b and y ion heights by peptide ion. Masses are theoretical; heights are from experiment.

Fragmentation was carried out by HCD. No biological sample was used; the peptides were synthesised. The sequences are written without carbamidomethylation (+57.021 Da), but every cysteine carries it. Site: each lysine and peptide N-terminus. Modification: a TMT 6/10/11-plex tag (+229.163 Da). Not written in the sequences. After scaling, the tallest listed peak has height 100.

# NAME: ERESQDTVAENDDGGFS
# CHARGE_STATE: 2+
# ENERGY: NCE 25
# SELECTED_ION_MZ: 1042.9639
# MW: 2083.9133
productMz: 859.887 | RelativeIntensity: 100 | annotation: b13²⁺
productMz: 802.373 | RelativeIntensity: 48 | annotation: b12²⁺
productMz: 990.443 | RelativeIntensity: 42 | annotation: b16²⁺
productMz: 974.474 | RelativeIntensity: 21 | annotation: b6
productMz: 916.908 | RelativeIntensity: 17 | annotation: b15²⁺
productMz: 687.839 | RelativeIntensity: 9 | annotation: b10²⁺
productMz: 888.398 | RelativeIntensity: 9 | annotation: b14²⁺
productMz: 911.338 | RelativeIntensity: 8 | annotation: y9
productMz: 1174.590 | RelativeIntensity: 8 | annotation: b8
productMz: 711.258 | RelativeIntensity: 6 | annotation: y7
productMz: 1111.454 | RelativeIntensity: 6 | annotation: y11
productMz: 744.860 | RelativeIntensity: 5 | annotation: b11²⁺
productMz: 359.213 | RelativeIntensity: 4 | annotation: b1
productMz: 840.301 | RelativeIntensity: 4 | annotation: y8
productMz: 1245.627 | RelativeIntensity: 4 | annotation: b9
productMz: 587.799 | RelativeIntensity: 3 | annotation: b8²⁺
productMz: 623.317 | RelativeIntensity: 3 | annotation: b9²⁺
productMz: 644.357 | RelativeIntensity: 3 | annotation: b3
productMz: 1075.522 | RelativeIntensity: 3 | annotation: b7
productMz: 1374.670 | RelativeIntensity: 3 | annotation: b10
productMz: 253.118 | RelativeIntensity: 2 | annotation: y2
productMz: 515.314 | RelativeIntensity: 2 | annotation: b2
productMz: 1010.406 | RelativeIntensity: 2 | annotation: y10
productMz: 482.188 | RelativeIntensity: 1 | annotation: y5
productMz: 597.215 | RelativeIntensity: 1 | annotation: y6

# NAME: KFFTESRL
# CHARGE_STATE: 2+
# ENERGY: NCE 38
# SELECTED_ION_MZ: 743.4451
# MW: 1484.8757
productMz: 375.235 | RelativeIntensity: 100 | annotation: y3
productMz: 677.898 | RelativeIntensity: 43 | annotation: b7²⁺
productMz: 1111.655 | RelativeIntensity: 36 | annotation: b5
productMz: 587.428 | RelativeIntensity: 30 | annotation: b1
productMz: 556.331 | RelativeIntensity: 25 | annotation: b5²⁺
productMz: 599.847 | RelativeIntensity: 16 | annotation: b6²⁺
productMz: 899.462 | RelativeIntensity: 16 | annotation: y7
productMz: 491.810 | RelativeIntensity: 13 | annotation: b4²⁺
productMz: 881.565 | RelativeIntensity: 10 | annotation: b3
productMz: 982.613 | RelativeIntensity: 9 | annotation: b4
productMz: 752.394 | RelativeIntensity: 8 | annotation: y6
productMz: 288.203 | RelativeIntensity: 7 | annotation: y2
productMz: 605.325 | RelativeIntensity: 5 | annotation: y5
productMz: 504.278 | RelativeIntensity: 4 | annotation: y4

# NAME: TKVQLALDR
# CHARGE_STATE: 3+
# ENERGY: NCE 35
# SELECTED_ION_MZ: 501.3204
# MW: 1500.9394
productMz: 664.421 | RelativeIntensity: 100 | annotation: b8²⁺
productMz: 175.119 | RelativeIntensity: 95 | annotation: y1
productMz: 550.366 | RelativeIntensity: 56 | annotation: b6²⁺
productMz: 458.305 | RelativeIntensity: 46 | annotation: b4²⁺
productMz: 514.847 | RelativeIntensity: 42 | annotation: b5²⁺
productMz: 606.908 | RelativeIntensity: 16 | annotation: b7²⁺
productMz: 394.276 | RelativeIntensity: 15 | annotation: b3²⁺
productMz: 344.742 | RelativeIntensity: 13 | annotation: b2²⁺
productMz: 586.372 | RelativeIntensity: 12 | annotation: y8²⁺
productMz: 587.351 | RelativeIntensity: 11 | annotation: y5
productMz: 715.410 | RelativeIntensity: 9 | annotation: y6
productMz: 474.267 | RelativeIntensity: 8 | annotation: y4
productMz: 814.478 | RelativeIntensity: 8 | annotation: y7
productMz: 331.218 | RelativeIntensity: 4 | annotation: b1
productMz: 290.146 | RelativeIntensity: 3 | annotation: y2
productMz: 403.230 | RelativeIntensity: 3 | annotation: y3
productMz: 915.603 | RelativeIntensity: 2 | annotation: b4
productMz: 787.544 | RelativeIntensity: 1 | annotation: b3

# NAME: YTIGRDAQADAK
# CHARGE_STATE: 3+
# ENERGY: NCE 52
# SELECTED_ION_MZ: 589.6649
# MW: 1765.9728
productMz: 494.281 | RelativeIntensity: 100 | annotation: b2
productMz: 447.313 | RelativeIntensity: 84 | annotation: y2
productMz: 393.234 | RelativeIntensity: 83 | annotation: b1
productMz: 376.276 | RelativeIntensity: 52 | annotation: y1
productMz: 607.365 | RelativeIntensity: 26 | annotation: b3
productMz: 562.340 | RelativeIntensity: 21 | annotation: y3
productMz: 664.387 | RelativeIntensity: 19 | annotation: b4
productMz: 633.377 | RelativeIntensity: 14 | annotation: y4
productMz: 468.261 | RelativeIntensity: 13 | annotation: b6²⁺
productMz: 410.748 | RelativeIntensity: 5 | annotation: b5²⁺
productMz: 660.841 | RelativeIntensity: 4 | annotation: b10²⁺
productMz: 567.809 | RelativeIntensity: 3 | annotation: b8²⁺
productMz: 603.327 | RelativeIntensity: 3 | annotation: b9²⁺
productMz: 832.473 | RelativeIntensity: 3 | annotation: y6
productMz: 637.357 | RelativeIntensity: 2 | annotation: y10²⁺
productMz: 820.488 | RelativeIntensity: 2 | annotation: b5
productMz: 935.515 | RelativeIntensity: 2 | annotation: b6
productMz: 947.500 | RelativeIntensity: 2 | annotation: y7
productMz: 1006.552 | RelativeIntensity: 2 | annotation: b7
productMz: 503.780 | RelativeIntensity: 1 | annotation: b7²⁺

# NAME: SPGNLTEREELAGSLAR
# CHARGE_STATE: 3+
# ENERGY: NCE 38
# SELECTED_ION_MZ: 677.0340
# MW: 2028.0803
productMz: 175.119 | RelativeIntensity: 100 | annotation: y1
productMz: 317.202 | RelativeIntensity: 73 | annotation: b1
productMz: 585.319 | RelativeIntensity: 73 | annotation: b4
productMz: 856.950 | RelativeIntensity: 60 | annotation: y16²⁺
productMz: 928.494 | RelativeIntensity: 60 | annotation: b7
productMz: 835.931 | RelativeIntensity: 53 | annotation: b14²⁺
productMz: 687.415 | RelativeIntensity: 47 | annotation: y7
productMz: 574.331 | RelativeIntensity: 40 | annotation: y6
productMz: 503.294 | RelativeIntensity: 33 | annotation: y5
productMz: 671.844 | RelativeIntensity: 33 | annotation: b10²⁺
productMz: 927.992 | RelativeIntensity: 33 | annotation: b16²⁺
productMz: 945.500 | RelativeIntensity: 33 | annotation: y9
productMz: 551.304 | RelativeIntensity: 27 | annotation: y10²⁺
productMz: 698.403 | RelativeIntensity: 27 | annotation: b5
productMz: 792.415 | RelativeIntensity: 27 | annotation: b13²⁺
productMz: 816.457 | RelativeIntensity: 27 | annotation: y8
productMz: 542.801 | RelativeIntensity: 20 | annotation: b8²⁺
productMz: 728.386 | RelativeIntensity: 20 | annotation: b11²⁺
productMz: 799.451 | RelativeIntensity: 20 | annotation: b6
productMz: 892.473 | RelativeIntensity: 20 | annotation: b15²⁺
productMz: 471.276 | RelativeIntensity: 13 | annotation: b3
productMz: 763.904 | RelativeIntensity: 13 | annotation: b12²⁺
productMz: 246.156 | RelativeIntensity: 7 | annotation: y2
productMz: 607.322 | RelativeIntensity: 7 | annotation: b9²⁺
productMz: 1213.637 | RelativeIntensity: 7 | annotation: b9

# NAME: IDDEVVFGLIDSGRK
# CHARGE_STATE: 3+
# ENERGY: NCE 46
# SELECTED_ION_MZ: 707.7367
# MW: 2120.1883
productMz: 702.351 | RelativeIntensity: 100 | annotation: b4
productMz: 573.308 | RelativeIntensity: 87 | annotation: b3
productMz: 338.719 | RelativeIntensity: 72 | annotation: y4²⁺
productMz: 376.276 | RelativeIntensity: 63 | annotation: y1
productMz: 801.419 | RelativeIntensity: 60 | annotation: b5
productMz: 458.281 | RelativeIntensity: 41 | annotation: b2
productMz: 676.430 | RelativeIntensity: 39 | annotation: y4
productMz: 343.254 | RelativeIntensity: 24 | annotation: b1
productMz: 900.488 | RelativeIntensity: 23 | annotation: b6
productMz: 1074.647 | RelativeIntensity: 13 | annotation: y8
productMz: 1221.715 | RelativeIntensity: 10 | annotation: y9
productMz: 1104.578 | RelativeIntensity: 8 | annotation: b8
productMz: 791.457 | RelativeIntensity: 6 | annotation: y5
productMz: 611.361 | RelativeIntensity: 5 | annotation: y9²⁺
productMz: 1047.556 | RelativeIntensity: 5 | annotation: b7
productMz: 396.232 | RelativeIntensity: 4 | annotation: y5²⁺
productMz: 589.398 | RelativeIntensity: 4 | annotation: y3
productMz: 904.541 | RelativeIntensity: 4 | annotation: y6
productMz: 1320.784 | RelativeIntensity: 4 | annotation: y10
productMz: 295.203 | RelativeIntensity: 3 | annotation: y3²⁺
productMz: 660.896 | RelativeIntensity: 3 | annotation: y10²⁺
productMz: 1017.625 | RelativeIntensity: 3 | annotation: y7
productMz: 452.774 | RelativeIntensity: 2 | annotation: y6²⁺
productMz: 509.316 | RelativeIntensity: 2 | annotation: y7²⁺
productMz: 537.827 | RelativeIntensity: 2 | annotation: y8²⁺
productMz: 710.430 | RelativeIntensity: 2 | annotation: y11²⁺
productMz: 266.692 | RelativeIntensity: 1 | annotation: y2²⁺
productMz: 532.377 | RelativeIntensity: 1 | annotation: y2
productMz: 832.464 | RelativeIntensity: 1 | annotation: y13²⁺

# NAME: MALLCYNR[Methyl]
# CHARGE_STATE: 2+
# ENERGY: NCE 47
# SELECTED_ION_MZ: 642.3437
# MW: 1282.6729
productMz: 432.248 | RelativeIntensity: 100 | annotation: b2
productMz: 545.332 | RelativeIntensity: 87 | annotation: b3
productMz: 189.135 | RelativeIntensity: 79 | annotation: y1
productMz: 361.211 | RelativeIntensity: 68 | annotation: b1
productMz: 658.416 | RelativeIntensity: 27 | annotation: b4
productMz: 303.178 | RelativeIntensity: 8 | annotation: y2
productMz: 466.241 | RelativeIntensity: 7 | annotation: y3
productMz: 818.447 | RelativeIntensity: 5 | annotation: b5
productMz: 626.271 | RelativeIntensity: 4 | annotation: y4
productMz: 739.356 | RelativeIntensity: 4 | annotation: y5
productMz: 923.477 | RelativeIntensity: 4 | annotation: y7
productMz: 370.181 | RelativeIntensity: 2 | annotation: y5²⁺
productMz: 852.440 | RelativeIntensity: 2 | annotation: y6

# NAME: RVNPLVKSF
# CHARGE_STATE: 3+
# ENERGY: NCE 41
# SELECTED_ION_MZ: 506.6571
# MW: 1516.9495
productMz: 610.376 | RelativeIntensity: 100 | annotation: y3
productMz: 709.445 | RelativeIntensity: 89 | annotation: y4
productMz: 348.721 | RelativeIntensity: 83 | annotation: b4²⁺
productMz: 405.263 | RelativeIntensity: 77 | annotation: b5²⁺
productMz: 386.271 | RelativeIntensity: 49 | annotation: b1
productMz: 599.383 | RelativeIntensity: 38 | annotation: b3
productMz: 809.519 | RelativeIntensity: 36 | annotation: b5
productMz: 908.588 | RelativeIntensity: 36 | annotation: b6
productMz: 300.195 | RelativeIntensity: 32 | annotation: b3²⁺
productMz: 454.798 | RelativeIntensity: 26 | annotation: b6²⁺
productMz: 193.639 | RelativeIntensity: 23 | annotation: b1²⁺
productMz: 166.086 | RelativeIntensity: 21 | annotation: y1
productMz: 919.581 | RelativeIntensity: 19 | annotation: y6
productMz: 822.529 | RelativeIntensity: 17 | annotation: y5
productMz: 485.340 | RelativeIntensity: 15 | annotation: b2
productMz: 253.118 | RelativeIntensity: 11 | annotation: y2
productMz: 696.435 | RelativeIntensity: 11 | annotation: b4
productMz: 243.174 | RelativeIntensity: 4 | annotation: b2²⁺
productMz: 633.427 | RelativeIntensity: 4 | annotation: b7²⁺